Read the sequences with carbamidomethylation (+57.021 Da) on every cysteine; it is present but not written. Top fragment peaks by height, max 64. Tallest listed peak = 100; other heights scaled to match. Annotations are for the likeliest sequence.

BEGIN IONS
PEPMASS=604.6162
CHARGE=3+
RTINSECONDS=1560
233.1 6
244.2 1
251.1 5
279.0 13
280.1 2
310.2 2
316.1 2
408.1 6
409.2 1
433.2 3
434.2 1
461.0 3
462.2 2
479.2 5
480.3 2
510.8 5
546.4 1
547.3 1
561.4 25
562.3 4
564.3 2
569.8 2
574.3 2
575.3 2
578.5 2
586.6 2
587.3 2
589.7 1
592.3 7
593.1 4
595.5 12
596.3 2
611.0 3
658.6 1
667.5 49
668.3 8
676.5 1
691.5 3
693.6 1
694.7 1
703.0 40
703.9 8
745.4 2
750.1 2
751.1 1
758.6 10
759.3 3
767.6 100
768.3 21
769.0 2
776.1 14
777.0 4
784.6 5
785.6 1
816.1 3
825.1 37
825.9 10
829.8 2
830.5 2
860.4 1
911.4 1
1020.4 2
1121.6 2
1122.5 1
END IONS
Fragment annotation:
310.2  y2 +YK
1020.4  y8
510.8  y8 2+
561.4  y9 2+ +T
611.0  y10 2+ +V
667.5  y11 2+ +L
703.0  y12 2+ +A
767.6  y13 2+ +E
825.1  y14 2+ +D
279.0  b2 +YD
408.1  b3 +E
479.2  b4 +A
592.3  b5 +L
691.5  b6 +V
758.6  y13-H2O 2+
574.3  b5-H2O
251.1  a2
409.2  b3 isotope
480.3  b4 isotope
Hits:
1) YDEALVTCDNHAIYK | very strong, 99%
PTMs: only the fixed ones; Calculated mass: 1810.8196 Da; Share of listed intensity explained: 67%; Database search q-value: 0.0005; Protein match: Glutamine synthetase (glnA4, A0A045IFV7); Residues: 222-236; Protein's organism: Mycobacterium tuberculosis; Observed mass: 1810.827 Da; Residues the ladder does not order: C8-I13, Y14-K15

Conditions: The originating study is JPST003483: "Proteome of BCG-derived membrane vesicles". The analysed material came from Mycobacterium tuberculosis variant bovis BCG. Recorded for this sample: strain: BCG; material: membrane vesicles; extract: SDS-PAGE in-gel tryptic digest. Digestion enzyme: trypsin. Instrument: LTQ Orbitrap Velos Pro. Fragment masses are of low resolution, good to about 0.5 m/z.